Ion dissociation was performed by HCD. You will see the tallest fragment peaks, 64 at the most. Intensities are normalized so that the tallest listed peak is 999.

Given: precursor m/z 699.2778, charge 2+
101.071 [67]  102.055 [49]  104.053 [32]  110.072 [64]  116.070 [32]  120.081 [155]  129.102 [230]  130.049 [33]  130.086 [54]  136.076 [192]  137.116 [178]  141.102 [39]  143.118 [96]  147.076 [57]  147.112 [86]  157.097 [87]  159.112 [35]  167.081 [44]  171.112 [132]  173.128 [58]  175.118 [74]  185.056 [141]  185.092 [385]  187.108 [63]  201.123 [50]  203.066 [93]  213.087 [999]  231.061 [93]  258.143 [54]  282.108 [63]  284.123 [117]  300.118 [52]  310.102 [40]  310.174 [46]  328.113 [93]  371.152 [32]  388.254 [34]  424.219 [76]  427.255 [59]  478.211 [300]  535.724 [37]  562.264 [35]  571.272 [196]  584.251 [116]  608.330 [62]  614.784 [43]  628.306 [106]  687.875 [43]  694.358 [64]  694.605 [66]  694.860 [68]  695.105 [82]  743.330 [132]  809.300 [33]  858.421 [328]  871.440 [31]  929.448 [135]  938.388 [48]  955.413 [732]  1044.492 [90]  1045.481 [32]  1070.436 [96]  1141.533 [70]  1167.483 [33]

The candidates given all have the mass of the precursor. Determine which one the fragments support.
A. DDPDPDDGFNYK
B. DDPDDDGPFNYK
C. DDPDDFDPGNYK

Answer: A

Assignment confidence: 0.99
Interpreted peaks: Imm-F 120.081, y1-H2O 129.102, y1-NH3 130.086, Imm-Y 136.076, y1 147.112, a2 203.066, b2 231.061, a3 300.118, b3-H2O 310.102, y2 310.174, b3 328.113, y3 424.219, y8++ 478.211, y9++ 535.724, y10++ 584.251, y5 628.306, y6 743.330, y8-NH3 938.388, y8 955.413, y9 1070.436, y10 1167.483